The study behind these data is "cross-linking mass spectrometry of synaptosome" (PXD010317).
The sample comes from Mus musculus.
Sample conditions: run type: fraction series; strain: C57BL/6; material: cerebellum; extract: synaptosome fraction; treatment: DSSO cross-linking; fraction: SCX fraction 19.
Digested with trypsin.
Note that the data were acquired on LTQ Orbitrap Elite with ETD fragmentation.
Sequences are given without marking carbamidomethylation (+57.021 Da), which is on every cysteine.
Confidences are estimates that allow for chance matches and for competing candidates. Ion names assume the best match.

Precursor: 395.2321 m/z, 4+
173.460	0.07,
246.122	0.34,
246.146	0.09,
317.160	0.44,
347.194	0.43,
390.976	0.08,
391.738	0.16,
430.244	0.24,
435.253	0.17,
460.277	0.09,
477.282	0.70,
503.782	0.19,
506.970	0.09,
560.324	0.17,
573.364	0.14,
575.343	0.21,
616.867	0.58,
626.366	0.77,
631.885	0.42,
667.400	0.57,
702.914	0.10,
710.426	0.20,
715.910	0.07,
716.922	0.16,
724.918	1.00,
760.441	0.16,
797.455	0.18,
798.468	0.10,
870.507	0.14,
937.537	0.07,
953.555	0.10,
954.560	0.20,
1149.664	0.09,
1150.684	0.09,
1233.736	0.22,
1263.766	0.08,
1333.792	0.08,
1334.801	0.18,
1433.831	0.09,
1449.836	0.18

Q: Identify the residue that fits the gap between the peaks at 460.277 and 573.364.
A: The residue mass of leucine or isoleucine (L/I) is 113.084, which matches the gap of 113.087.

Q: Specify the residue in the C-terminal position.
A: Lysine (K).

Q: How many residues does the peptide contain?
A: Its length is 14 residues.

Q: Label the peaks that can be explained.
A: 246.12 is z2, 246.15 is c2, 317.16 is z3, 347.19 is c3, 391.74 is z7++, 430.24 is z4, 435.25 is z8++, 460.28 is c4, 477.28 is c8++, 503.78 is z9++, 560.32 is z10++, 573.36 is c5, 575.34 is c10++, 616.87 is z11++, 626.37 is z6, 631.89 is c11++, 667.40 is c12++, 710.43 is c6, 716.92 is z13++, 724.92 is c13++, 797.46 is c7, 870.51 is z8+H, 953.56 is c8, 1233.74 is z11+H, 1333.79 is c12

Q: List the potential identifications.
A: {"EVTLIHSRVPLADK": "99%"}

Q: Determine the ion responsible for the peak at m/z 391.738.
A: The m/z 391.738 peak is z7++, meaning the last 7 residues (RVPLADK), charge 2+.